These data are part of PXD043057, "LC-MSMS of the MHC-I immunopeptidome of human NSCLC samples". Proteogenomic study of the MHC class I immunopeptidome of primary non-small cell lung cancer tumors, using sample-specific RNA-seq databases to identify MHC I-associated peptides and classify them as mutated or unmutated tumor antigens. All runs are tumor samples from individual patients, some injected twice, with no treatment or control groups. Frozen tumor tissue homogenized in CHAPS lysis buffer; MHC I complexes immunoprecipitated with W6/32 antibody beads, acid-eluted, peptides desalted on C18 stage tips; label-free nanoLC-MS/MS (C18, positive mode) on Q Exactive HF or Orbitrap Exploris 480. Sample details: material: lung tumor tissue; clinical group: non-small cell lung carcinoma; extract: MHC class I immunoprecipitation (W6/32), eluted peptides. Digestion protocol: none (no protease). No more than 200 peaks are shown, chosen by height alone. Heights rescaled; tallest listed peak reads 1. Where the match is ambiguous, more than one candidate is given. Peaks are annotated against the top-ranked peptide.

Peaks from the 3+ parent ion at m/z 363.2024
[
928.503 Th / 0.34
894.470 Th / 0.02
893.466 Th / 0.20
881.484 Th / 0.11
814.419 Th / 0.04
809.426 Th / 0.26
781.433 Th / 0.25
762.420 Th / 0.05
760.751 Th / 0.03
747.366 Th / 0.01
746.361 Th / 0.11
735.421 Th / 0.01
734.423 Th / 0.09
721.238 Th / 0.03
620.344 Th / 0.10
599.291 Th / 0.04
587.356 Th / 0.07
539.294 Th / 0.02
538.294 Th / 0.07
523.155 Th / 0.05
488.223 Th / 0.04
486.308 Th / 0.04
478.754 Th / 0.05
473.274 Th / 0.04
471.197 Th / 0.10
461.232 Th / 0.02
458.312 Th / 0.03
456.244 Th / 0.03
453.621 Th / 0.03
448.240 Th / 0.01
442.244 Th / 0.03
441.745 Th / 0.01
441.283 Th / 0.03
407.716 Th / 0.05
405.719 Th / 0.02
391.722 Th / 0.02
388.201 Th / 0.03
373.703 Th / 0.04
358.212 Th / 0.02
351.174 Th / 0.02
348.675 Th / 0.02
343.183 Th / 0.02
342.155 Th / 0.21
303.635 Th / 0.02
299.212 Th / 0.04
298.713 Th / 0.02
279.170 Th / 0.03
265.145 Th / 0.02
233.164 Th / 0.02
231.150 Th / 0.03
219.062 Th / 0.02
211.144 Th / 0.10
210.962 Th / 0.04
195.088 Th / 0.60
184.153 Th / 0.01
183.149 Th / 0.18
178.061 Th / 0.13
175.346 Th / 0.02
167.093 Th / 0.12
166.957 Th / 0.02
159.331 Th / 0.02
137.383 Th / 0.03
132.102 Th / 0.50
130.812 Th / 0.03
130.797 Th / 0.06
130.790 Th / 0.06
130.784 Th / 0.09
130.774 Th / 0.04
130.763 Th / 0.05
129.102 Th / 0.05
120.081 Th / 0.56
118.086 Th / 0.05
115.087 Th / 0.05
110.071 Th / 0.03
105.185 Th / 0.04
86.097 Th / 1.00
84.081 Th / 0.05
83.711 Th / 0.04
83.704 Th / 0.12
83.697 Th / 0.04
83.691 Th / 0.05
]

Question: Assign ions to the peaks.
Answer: 132.102: y1 +L, 279.170: y2 +F, 195.088: b2 +GH, 342.155: b3 +F, 471.197: b4 +E, 599.291: b5 +K, 348.675: b6^2 +P, 809.426: b7 +L, 478.754: b8^2 +F, 167.093: a2, 781.433: a7, 183.149: internal PL-CO, 211.144: internal PL, 358.212: internal PLF, 486.308: internal KPLF, 84.081: imm(K-NH3), 86.097: imm(L/I), 110.071: imm(H), 120.081: imm(F), 184.153: internal PL-CO isotope

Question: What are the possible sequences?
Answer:
- GHFEKPLFL - secure